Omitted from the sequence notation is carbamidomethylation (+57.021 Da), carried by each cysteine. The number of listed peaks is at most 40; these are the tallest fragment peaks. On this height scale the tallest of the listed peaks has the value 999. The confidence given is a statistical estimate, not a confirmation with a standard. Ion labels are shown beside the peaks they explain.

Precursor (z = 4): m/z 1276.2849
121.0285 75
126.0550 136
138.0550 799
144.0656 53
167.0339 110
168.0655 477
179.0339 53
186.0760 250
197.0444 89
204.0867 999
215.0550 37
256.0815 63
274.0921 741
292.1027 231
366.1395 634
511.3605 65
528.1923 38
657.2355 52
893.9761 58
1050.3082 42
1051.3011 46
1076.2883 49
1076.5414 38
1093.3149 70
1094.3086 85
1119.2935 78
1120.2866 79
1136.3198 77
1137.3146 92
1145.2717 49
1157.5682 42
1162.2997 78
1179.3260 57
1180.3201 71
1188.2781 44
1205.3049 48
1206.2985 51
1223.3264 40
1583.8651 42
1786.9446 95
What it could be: none found
Observed mass: 5101.110 Da

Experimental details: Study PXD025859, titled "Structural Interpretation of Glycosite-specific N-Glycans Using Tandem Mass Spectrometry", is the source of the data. Sample conditions: organism: Mus musculus; material: brain; treatment: untreated; extract: C18 desalting, MAX then HILIC glycopeptide enrichment. For digestion, trypsin was used. Acquisition: HCD on Orbitrap Fusion Lumos.